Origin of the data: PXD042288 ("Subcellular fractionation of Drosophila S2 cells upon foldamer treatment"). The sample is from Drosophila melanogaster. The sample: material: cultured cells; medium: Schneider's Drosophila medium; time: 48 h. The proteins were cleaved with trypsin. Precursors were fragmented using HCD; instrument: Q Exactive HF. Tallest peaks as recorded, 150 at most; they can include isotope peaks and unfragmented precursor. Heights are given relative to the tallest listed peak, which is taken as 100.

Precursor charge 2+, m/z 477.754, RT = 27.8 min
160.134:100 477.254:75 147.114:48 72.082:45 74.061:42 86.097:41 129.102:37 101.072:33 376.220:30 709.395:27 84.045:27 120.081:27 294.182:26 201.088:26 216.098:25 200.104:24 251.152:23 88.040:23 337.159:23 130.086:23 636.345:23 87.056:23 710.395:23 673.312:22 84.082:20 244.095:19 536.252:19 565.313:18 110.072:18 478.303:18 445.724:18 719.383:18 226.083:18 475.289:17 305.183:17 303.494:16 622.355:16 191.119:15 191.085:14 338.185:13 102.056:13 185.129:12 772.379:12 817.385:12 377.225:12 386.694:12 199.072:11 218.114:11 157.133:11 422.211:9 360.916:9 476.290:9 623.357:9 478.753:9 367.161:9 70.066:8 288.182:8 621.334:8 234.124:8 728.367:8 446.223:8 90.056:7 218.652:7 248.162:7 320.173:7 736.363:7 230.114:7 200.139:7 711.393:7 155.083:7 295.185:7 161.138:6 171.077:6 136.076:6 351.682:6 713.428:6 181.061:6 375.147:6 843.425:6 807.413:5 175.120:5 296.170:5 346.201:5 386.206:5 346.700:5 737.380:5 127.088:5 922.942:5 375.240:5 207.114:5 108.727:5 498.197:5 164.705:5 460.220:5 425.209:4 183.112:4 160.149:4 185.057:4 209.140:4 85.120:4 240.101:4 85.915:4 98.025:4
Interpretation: IHSINATQA - 0.85
Modified residues: none
Molecular formula: C40H67N13O14
Theoretical neutral mass: 953.4930 Da
Intensity explained: 23%
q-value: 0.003
Organism: Drosophila melanogaster
Observed mass: 953.493 Da
Specificity: one end was not made by the enzyme
Peak labels:
74.06	T immonium
84.05	Q-NH3 immonium
86.10	L/I immonium
87.06	N immonium
90.06	y1
101.07	Q immonium
110.07	H immonium
200.10	y2-H2O
201.09	y2-NH3
218.11	y2
251.15	b2
320.17	b3-H2O
338.19	b3
565.31	b5
636.35	b6
719.38	b7-H2O